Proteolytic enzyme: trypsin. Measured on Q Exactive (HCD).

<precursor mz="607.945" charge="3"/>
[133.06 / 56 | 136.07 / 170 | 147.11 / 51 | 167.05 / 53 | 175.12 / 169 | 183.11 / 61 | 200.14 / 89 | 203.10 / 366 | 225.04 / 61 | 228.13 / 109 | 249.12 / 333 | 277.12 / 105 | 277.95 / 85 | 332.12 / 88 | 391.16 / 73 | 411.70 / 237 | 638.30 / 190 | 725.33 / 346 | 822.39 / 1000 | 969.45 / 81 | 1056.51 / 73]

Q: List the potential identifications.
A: FENLDFSFPSYYHR (99%)

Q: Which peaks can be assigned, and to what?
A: y1+ 175.12; y4+ 638.30; y5+ 725.33; y6+ 822.39; y6++ 411.70; y7+ 969.45; b2+ 277.12; b3+ 391.16; a2+ 249.12; internal-NL-CO 200.14; internal-NL 228.13; imm(Y) 136.07

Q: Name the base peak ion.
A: The peak at m/z 822.39 is assigned to y6+, which represents the last 6 residues (PSYYHR), charge 1+.

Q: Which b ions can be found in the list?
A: b2 and b3.